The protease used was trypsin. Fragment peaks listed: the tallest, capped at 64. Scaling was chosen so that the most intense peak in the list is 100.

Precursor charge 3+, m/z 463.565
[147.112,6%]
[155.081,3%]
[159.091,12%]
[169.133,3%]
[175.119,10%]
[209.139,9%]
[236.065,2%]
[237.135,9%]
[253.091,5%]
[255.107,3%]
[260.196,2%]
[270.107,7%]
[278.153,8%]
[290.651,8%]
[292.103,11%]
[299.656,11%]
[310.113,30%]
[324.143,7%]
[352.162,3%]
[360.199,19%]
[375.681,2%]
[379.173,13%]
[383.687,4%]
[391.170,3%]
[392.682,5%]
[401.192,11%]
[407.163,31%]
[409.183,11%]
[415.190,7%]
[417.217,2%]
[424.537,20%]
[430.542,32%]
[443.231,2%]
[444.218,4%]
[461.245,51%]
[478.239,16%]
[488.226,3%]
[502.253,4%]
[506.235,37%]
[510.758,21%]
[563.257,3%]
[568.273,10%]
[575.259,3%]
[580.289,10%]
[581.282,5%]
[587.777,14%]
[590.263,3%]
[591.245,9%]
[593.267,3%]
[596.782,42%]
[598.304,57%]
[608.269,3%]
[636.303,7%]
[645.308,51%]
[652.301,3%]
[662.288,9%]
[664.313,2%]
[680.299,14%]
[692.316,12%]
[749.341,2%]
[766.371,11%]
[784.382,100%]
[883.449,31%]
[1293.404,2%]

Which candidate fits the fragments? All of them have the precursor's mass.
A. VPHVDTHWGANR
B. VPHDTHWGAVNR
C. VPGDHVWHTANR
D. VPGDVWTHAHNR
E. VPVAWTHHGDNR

C - VPGDHVWHTANR. b and y ion matches: 5 for A, 3 for B, 12 for C, 5 for D and 3 for E.

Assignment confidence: 99%
Fragment matches: y(6) at 784.382, y(5) at 598.304, y(4) at 461.245, y(11)++ at 645.308, y(10)++ at 596.782, b(5) at 506.235, y(11)+++ at 430.542, y(7) at 883.449, internal PGDH at 407.163, internal GDH at 310.113, y(8)++ at 510.758, y(3) at 360.199, a(5) at 478.239, y(10)-H2O++ at 587.777, W immonium at 159.091, internal PGDHVW at 692.316, y(5)++ at 299.656, internal GDHV at 409.183, y(6)-H2O at 766.371, y(5)-H2O at 580.289, y(9)++ at 568.273, y(1) at 175.119, internal HV-CO at 209.139, internal HV at 237.135, y(5)-H2O++ at 290.651, internal WH at 324.143, y(11)-H2O++ at 636.303, internal PGD at 270.107, y(5)-NH3 at 581.282, internal DH at 253.091, y(4)-NH3 at 444.218, y(6)-H2O++ at 383.687, internal DHV at 352.162, a(2) at 169.133, b(5)-H2O at 488.226, internal PG at 155.081, y(4)-H2O at 443.231